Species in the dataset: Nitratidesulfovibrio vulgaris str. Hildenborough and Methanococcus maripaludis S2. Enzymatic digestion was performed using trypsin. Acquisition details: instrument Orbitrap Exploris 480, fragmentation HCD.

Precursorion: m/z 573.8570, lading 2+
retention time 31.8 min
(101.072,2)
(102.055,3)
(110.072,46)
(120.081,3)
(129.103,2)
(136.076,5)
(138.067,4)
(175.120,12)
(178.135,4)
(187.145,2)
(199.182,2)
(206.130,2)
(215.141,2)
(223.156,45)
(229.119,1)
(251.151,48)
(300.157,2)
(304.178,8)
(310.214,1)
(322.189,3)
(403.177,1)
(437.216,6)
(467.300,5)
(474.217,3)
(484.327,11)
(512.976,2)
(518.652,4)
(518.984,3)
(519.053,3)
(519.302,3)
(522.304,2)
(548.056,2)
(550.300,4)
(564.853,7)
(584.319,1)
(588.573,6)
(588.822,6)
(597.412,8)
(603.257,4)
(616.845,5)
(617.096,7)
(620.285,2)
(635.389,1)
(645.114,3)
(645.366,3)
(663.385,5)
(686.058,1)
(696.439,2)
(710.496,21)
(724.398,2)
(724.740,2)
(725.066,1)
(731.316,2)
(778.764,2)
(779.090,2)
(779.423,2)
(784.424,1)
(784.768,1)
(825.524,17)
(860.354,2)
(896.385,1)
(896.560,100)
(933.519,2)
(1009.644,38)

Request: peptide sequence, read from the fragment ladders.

The precursor m/z of 573.8570 at charge 2+ translates to a neutral mass of 1145.699 Da.

y ladder as read from the C-terminus, with water plus a proton (19.018) as the base:
y1 175.120: +156.102 = R
y? 484.327: +309.207 = a gap of unknown composition
y? 597.412: +113.085 = L/I
y? 710.496: +113.084 = L/I
y? 825.524: +115.028 = D
y? 896.560: +71.036 = A
y? 1009.644: +113.084 = L/I
From: last y ion; to: whole peptide (MH+); difference: 137.06 = H

The b series is read from the N-terminus and starts from a proton (1.007):
b2 251.151: +250.144 = possibly H + L/I (order not shown)
b3 322.189: +71.038 = A
b4 437.216: +115.027 = D
b5 550.300: +113.084 = L/I
b6 663.385: +113.085 = L/I

So far the sequence reads HLADLL[gap 309.207]R, with masses in place of the unread parts. L is written for L/I.

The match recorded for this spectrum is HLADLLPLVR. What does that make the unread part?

PLV weighs 309.205, for the gap of 309.207.
Peptide mass: 1145.692 Da (calculated).

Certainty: near certain
What each peak is:
y1 175.120
y4 484.327
y5 597.412
y6 710.496
y7 825.524
y8 896.560
y9 1009.644
b2 251.151
b3 322.189
b4 437.216
b5 550.300
b6 663.385
y4-NH3 467.300
b3-H2O 304.178
a2 223.156
a5 522.304
a6 635.389
prec-H2O(2+) 564.853
internal DL 229.119
internal LAD 300.157
internal PLV 310.214
immonium H 110.072